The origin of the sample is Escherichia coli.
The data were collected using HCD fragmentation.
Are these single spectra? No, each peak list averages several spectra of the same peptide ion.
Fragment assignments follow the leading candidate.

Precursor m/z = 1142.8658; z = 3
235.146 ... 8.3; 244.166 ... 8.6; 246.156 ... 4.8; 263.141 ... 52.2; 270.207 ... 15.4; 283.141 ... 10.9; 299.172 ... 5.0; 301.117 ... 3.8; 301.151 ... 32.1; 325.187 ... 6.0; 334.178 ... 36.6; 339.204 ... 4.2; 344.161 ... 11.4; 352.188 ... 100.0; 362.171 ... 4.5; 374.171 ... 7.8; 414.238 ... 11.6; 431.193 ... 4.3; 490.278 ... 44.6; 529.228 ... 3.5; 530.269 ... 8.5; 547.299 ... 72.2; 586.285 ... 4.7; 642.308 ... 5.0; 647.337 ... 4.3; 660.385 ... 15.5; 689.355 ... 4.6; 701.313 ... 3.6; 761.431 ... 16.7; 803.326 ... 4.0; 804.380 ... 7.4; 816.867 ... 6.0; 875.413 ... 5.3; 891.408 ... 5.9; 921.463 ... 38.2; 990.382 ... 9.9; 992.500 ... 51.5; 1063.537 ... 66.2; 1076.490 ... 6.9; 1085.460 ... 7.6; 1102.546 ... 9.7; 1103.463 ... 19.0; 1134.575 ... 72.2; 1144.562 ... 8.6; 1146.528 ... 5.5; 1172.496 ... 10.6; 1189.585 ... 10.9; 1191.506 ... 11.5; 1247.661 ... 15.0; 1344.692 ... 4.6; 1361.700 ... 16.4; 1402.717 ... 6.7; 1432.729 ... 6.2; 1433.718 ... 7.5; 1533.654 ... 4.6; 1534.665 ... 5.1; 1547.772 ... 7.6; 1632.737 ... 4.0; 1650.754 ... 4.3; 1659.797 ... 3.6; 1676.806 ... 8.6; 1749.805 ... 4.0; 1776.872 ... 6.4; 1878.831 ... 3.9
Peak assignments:
y(2)	246.156
y(4)	490.278
y(5)	547.299
y(6)	660.385
y(7)	761.431
y(8)	921.463
y(9)	992.500
y(10)	1063.537
y(11)	1134.575
y(12)	1247.661
y(14)	1433.718
y(17)	1776.872
b(3)	301.151
b(4)	414.238
b(6)	586.285
b(7)	701.313
b(9)	990.382
b(10)	1103.463
b(16)	1749.805
b(17)	1878.831
y(5)-NH3	530.269
y(16)-H2O	1659.797
b(3)-H2O	283.141
b(10)-H2O	1085.460
b(11)-H2O	1172.496
b(14)-H2O	1533.654
b(15)-H2O	1632.737
internal PYT-H2O	344.161
internal PYT	362.171
internal PYTVVE	689.355
b(14)-H2O M+1	1534.665
What it could be:
  NSVIGDDC(+57.02)EISPYTVVEDAN(+0.98)LAAAC(+57.02)TIGPFAR (99%)
Chemical formula: C146H228N38O53S2 | Calculated monoisotopic mass: 3425.5755 Da | Cleavages seen: 20 of 31 | From protein: Bifunctional protein GlmU (glmU, P0ACC7)